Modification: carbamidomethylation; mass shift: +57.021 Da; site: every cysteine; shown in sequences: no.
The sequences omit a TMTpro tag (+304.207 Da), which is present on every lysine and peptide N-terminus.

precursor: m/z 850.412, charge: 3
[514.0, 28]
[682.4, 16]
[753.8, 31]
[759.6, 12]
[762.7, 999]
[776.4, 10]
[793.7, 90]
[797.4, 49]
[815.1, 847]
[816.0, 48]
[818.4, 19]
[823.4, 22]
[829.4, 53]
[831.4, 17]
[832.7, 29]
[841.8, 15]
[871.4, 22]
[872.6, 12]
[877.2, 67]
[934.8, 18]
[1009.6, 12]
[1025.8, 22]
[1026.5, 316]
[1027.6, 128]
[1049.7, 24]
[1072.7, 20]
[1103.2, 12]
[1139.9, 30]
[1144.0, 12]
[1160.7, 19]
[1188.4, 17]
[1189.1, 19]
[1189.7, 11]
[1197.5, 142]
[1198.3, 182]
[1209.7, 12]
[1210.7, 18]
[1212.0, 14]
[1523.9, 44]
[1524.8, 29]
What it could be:
1. TFEDNDPSIAESYGYAGRPR, highly likely
PTMs: only the fixed ones
Molecular formula: C105[13C]7H166N28[15N]2O38
Calculated mass: 2548.2155 Da
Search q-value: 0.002
Protein: Agd3 deacetylase domain-containing protein (DEJ46_28950, A0A5P2AYL6)
Species: Streptomyces venezuelae
Cleavage: one end was not made by the enzyme
Order not shown by the fragments: T1-E3, N5-R18, P19-R20
Ion assignments: 682.4 b3 | 762.7 y14²⁺ or b11²⁺ | 797.4 b4 | 877.2 y16²⁺ | 1026.5 y9 or b6 | 1139.9 b18²⁺

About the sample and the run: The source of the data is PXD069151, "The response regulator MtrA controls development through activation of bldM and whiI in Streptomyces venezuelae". The biological source of the sample is Streptomyces venezuelae. The study asks how the response regulator MtrA controls development in Streptomyces venezuelae, whose deletion mutant is bald on R2YE but sporulates on MYM agar. Wild-type and mtrA deletion strains were grown on MYM or R2YE (without glucose) agar and compared by TMT-multiplexed proteomics. Experimental condition: strain: NRRL B-65442; material: mycelium from agar colonies; time: 5 days; mixed channels: wild type and mtrA deletion, each on MYM agar and R2YE agar; genome: NZ_CP018074.1. Proteins were digested with trypsin. Acquisition details: instrument Orbitrap Eclipse, fragmentation CID. MS2 resolution: low (0.5 m/z tolerance).